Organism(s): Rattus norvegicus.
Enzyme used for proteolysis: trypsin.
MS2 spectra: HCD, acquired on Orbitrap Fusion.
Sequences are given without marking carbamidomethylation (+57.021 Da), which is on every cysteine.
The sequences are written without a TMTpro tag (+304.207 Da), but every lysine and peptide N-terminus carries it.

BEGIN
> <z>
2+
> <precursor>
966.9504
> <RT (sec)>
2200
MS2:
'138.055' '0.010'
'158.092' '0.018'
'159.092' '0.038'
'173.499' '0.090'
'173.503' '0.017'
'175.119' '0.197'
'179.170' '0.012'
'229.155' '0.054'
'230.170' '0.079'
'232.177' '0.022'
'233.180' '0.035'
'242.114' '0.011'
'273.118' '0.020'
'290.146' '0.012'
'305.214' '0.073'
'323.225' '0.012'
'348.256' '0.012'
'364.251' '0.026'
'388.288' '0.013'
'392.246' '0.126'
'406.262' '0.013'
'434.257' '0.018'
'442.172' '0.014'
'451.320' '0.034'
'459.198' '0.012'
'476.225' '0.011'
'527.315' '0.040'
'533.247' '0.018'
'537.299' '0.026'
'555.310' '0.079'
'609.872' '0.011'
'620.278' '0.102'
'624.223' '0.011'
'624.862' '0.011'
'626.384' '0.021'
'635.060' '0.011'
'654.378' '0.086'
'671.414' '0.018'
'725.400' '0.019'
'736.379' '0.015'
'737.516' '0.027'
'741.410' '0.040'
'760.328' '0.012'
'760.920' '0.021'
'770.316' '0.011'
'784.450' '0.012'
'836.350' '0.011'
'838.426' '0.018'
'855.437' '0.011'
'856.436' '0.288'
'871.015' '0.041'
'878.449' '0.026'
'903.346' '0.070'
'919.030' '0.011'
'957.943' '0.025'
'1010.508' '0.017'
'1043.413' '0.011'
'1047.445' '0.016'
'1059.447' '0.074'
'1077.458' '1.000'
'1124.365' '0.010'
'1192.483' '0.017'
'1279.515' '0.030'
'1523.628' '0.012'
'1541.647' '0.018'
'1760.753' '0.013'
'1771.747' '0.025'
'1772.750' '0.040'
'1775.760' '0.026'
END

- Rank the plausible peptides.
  {"SYVSDPGSSESGWDR": "99%"}

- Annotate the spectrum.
  1077.458 is y10, 856.436 is b5, 175.119 is y1, 392.246 is b1, 620.278 is y5, 654.378 is b3, 555.310 is b2, 1059.447 is y10-H2O, 305.214 is intact tag, 527.315 is a2, 741.410 is b4, 159.092 is immonium W, 1279.515 is y12, 364.251 is a1, 537.299 is b2-H2O, 957.943 is precursor-H2O^2, 626.384 is a3, 273.118 is y2-NH3, 838.426 is b5-H2O, 1541.647 is y14, 533.247 is y4, 158.092 is y1-NH3, 1010.508 is b7, 1192.483 is y11, 290.146 is y2, 459.198 is y3-NH3, 1523.628 is y14-H2O, 476.225 is y3, 836.350 is y7, 242.114 is int. PGS

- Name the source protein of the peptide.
  Complex I assembly factor TIMMDC1, mitochondrial (Timmdc1, Q6AY94), residues 43 to 57.

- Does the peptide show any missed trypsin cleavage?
  Zero.